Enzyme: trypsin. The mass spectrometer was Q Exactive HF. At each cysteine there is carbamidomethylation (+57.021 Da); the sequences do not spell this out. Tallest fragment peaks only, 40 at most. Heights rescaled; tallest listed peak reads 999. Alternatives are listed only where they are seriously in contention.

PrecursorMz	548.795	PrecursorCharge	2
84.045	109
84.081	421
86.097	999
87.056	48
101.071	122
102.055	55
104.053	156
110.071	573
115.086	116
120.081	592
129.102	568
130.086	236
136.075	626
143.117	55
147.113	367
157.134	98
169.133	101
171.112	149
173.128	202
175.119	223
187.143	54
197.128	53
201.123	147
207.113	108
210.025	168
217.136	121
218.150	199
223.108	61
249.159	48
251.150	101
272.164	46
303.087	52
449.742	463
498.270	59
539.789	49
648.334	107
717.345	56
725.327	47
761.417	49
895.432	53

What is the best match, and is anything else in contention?
TPHLDALMAK [99%]

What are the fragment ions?
147.113 is y1 | 218.150 is y2 | 648.334 is y6 | 761.417 is y7 | 449.742 is y8^2 | 498.270 is y9^2 | 129.102 is y1-H2O | 130.086 is y1-NH3 | 201.123 is y2-NH3 | 171.112 is a2 | 539.789 is precursor-H2O^2 | 251.150 is internal-HL | 84.081 is imm. K-NH3 | 86.097 is imm. L/I | 104.053 is imm. M | 110.071 is imm. H

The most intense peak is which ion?
The peak at m/z 86.097 is the ion imm. L/I, which here means the immonium ion of leucine or isoleucine.

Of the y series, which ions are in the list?
y1, y2, y6, y7, y8 and y9.

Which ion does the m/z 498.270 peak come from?
The ion at m/z 498.270 is y9^2, corresponding to the last 9 residues (PHLDALMAK), charge 2+.